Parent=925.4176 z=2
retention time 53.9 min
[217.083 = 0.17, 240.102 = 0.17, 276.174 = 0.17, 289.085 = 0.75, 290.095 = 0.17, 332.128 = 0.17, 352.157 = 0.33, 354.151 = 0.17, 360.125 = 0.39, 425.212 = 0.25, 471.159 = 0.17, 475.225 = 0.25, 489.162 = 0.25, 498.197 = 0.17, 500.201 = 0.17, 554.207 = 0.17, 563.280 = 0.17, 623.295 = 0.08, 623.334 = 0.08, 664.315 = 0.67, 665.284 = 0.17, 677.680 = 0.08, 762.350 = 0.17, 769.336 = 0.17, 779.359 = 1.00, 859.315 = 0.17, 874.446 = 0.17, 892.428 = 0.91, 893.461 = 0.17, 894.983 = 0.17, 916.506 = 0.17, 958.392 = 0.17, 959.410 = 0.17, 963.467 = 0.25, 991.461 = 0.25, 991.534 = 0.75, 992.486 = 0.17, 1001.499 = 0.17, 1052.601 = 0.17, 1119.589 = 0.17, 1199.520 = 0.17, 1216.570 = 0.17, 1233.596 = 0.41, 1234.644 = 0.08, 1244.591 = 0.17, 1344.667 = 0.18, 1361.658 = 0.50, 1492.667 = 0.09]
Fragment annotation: {"563.280": "y5", "664.315": "y6 +T", "779.359": "y7 +D", "892.428": "y8 +L", "1233.596": "y11 +NQV", "1361.658": "y12 +Q", "289.085": "b2 +(ac)-MD", "360.125": "b3 +A", "489.162": "b4 +E", "859.315": "b7 +QNQ", "958.392": "b8 +V", "1216.570": "y11-NH3", "471.159": "b4-H2O", "332.128": "a3"}
Possible identities:
1. (ac)-MDAEQNQVLDTASETR 99%
Chemical formula: C73H120N22O32S
Theoretical neutral mass: 1848.8160 Da
Error: +2.5 ppm
Matched intensity: 48%
Bonds covered: 9 of 15
Observed mass: 1848.821 Da
Order not shown by the fragments: M1-D2, N6-Q7, A12-R16

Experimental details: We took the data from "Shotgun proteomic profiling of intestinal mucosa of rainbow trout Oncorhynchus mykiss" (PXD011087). This sample is of Oncorhynchus mykiss origin. Peptides were produced with trypsin as the protease. Acquired on TripleTOF 5600.